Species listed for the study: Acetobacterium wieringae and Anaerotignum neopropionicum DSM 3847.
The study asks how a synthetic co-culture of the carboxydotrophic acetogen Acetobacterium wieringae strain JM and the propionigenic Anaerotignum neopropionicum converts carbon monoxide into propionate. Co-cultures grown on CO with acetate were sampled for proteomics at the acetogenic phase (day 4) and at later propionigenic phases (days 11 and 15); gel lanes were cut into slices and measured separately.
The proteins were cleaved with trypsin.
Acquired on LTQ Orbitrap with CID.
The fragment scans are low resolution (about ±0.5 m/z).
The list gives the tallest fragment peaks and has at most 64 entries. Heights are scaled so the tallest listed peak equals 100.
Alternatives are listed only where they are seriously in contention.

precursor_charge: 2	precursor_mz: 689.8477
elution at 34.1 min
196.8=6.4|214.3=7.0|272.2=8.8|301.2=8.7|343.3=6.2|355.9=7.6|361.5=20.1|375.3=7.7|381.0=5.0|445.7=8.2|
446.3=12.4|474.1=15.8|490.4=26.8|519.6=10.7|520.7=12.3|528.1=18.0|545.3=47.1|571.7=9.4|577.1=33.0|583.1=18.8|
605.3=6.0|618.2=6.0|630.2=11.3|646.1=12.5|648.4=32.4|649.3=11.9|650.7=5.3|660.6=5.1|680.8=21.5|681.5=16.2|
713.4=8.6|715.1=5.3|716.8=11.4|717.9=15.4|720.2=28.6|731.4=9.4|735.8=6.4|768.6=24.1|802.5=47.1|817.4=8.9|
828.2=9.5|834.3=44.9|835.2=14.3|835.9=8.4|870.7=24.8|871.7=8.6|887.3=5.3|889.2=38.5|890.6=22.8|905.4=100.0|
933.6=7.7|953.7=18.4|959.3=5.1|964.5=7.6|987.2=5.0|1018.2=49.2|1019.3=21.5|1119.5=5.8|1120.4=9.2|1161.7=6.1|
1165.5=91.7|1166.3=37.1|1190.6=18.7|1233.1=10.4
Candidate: NVFLADAASDDIK (firm)
Mods: none; Share of listed intensity explained: 63%; Bonds covered: 9 of 12; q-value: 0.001; Neutral mass: 1377.681 Da; Residues whose order the peaks leave open: N1-V2, D6-A7, I12-K13
Annotated peaks: 375.3 y3, 490.4 y4, 577.1 y5, 648.4 y6, 834.3 y8, 905.4 y9, 1018.2 y10, 1165.5 y11, 214.3 b2, 474.1 b4, 545.3 b5, 731.4 b7, 802.5 b8, 889.2 b9, 1119.5 b11, 817.4 y8-17, 887.3 y9-18, 343.3 b3-18, 528.1 b5-17, 713.4 b7-18, 987.2 b10-17, 446.3 a4, 680.8 precursor-18^2, 649.3 y6+i, 835.2 y8+i, 1019.3 y10+i, 1166.3 y11+i